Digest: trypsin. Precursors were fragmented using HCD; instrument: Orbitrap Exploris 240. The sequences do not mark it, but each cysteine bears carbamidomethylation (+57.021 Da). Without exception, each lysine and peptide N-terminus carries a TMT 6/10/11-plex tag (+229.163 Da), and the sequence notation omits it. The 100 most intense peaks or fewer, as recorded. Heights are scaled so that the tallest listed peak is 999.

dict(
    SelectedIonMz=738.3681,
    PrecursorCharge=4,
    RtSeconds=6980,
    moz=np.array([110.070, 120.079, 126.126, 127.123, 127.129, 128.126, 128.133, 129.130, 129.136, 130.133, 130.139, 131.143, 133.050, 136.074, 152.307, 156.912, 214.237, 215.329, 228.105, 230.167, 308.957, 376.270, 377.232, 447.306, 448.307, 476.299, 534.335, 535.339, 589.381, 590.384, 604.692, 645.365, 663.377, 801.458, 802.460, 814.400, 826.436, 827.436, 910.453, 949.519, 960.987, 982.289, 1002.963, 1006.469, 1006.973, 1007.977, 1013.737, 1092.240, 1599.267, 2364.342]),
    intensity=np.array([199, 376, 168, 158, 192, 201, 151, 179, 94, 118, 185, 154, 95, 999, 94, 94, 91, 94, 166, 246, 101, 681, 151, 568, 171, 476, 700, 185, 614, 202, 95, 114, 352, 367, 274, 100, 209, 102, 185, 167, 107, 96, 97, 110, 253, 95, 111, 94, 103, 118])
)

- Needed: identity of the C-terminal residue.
  It is lysine (K).

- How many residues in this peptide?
  Its length is 21 residues.

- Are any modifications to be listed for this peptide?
  Yes - oxidation on M7.

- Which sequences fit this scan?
  #1 FVIPDFM[+15.9949]SFTSHIDELYESAK (0.99)

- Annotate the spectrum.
  376.270 y1+ | 447.306 y2+ | 534.335 y3+ | 663.377 y4+ | 826.436 y5+ | 377.232 b1+ | 476.299 b2+ | 589.381 b3+ | 801.458 b5+ | 1006.469 b15++ | 645.365 y4-H2O+ | 110.070 immonium H | 120.079 immonium F | 136.074 immonium Y | 230.167 whole tag | 126.126 tag reporter | 127.123 tag reporter | 127.129 tag reporter | 128.126 tag reporter | 128.133 tag reporter | 129.130 tag reporter | 129.136 tag reporter | 130.133 tag reporter | 130.139 tag reporter | 131.143 tag reporter | 448.307 y2+ isotope | 535.339 y3+ isotope | 590.384 b3+ isotope | 802.460 b5+ isotope | 827.436 y5+ isotope | 1006.973 b15++ isotope

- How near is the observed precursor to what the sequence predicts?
  The computed m/z is 738.3792; the error is therefore -15.0 ppm.